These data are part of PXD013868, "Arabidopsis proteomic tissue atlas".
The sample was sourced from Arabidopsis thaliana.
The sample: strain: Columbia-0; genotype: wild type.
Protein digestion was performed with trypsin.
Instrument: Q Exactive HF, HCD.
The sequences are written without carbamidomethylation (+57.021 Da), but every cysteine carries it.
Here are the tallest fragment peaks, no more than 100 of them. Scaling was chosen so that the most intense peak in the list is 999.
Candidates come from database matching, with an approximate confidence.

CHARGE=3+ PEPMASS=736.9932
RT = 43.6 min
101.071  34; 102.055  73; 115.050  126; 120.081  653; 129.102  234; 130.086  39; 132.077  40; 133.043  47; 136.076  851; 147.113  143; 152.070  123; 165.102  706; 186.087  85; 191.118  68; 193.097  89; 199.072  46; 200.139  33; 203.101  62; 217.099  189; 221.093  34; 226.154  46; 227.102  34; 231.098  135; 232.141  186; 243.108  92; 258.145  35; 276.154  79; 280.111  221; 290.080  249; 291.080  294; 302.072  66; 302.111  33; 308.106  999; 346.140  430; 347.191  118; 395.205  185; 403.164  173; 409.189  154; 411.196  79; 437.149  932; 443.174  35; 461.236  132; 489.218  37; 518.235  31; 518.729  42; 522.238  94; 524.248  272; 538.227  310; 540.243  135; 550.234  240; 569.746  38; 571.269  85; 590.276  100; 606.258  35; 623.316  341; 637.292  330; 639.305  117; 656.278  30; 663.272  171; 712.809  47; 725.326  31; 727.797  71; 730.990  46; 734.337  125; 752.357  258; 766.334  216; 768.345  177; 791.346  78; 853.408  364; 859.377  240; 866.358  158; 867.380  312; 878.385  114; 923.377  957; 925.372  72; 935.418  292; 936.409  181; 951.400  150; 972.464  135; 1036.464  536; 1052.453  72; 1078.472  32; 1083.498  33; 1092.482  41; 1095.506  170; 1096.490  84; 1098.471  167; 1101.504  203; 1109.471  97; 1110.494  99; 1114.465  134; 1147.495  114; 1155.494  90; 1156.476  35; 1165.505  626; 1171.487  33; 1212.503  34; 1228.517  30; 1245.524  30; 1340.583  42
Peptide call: unidentified
Precursor neutral mass: 2207.958 Da